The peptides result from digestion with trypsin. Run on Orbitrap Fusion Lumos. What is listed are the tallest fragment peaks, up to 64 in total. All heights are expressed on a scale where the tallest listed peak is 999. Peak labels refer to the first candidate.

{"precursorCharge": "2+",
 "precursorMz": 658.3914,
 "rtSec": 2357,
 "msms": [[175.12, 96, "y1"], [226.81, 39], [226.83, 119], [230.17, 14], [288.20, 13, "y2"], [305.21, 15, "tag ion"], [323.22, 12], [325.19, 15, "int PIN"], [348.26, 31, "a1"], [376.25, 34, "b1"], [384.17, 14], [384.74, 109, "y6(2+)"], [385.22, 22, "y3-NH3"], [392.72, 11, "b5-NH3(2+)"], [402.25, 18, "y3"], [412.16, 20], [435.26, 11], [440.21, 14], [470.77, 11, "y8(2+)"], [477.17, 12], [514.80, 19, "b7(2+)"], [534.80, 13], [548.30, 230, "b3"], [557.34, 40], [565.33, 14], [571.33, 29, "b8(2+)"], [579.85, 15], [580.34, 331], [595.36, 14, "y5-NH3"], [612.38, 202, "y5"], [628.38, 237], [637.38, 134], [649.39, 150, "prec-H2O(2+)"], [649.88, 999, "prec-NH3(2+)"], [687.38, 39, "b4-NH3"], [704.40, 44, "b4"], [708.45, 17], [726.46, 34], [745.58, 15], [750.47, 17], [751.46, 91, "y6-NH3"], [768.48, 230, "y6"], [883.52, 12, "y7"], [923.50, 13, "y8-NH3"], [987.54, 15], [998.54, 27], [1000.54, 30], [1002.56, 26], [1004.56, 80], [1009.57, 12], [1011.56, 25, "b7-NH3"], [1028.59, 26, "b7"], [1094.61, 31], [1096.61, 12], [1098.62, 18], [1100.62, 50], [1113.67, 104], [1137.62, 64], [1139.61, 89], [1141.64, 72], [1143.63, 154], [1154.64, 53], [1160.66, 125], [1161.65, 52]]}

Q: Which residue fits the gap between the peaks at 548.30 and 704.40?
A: The observed gap, 156.10, agrees with the residue mass of arginine (R), 156.10.

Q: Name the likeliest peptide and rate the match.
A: [TMTpro]-AGDRPINLR, firm

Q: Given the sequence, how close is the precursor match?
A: With a calculated m/z of 658.3919, the error comes to -0.8 ppm.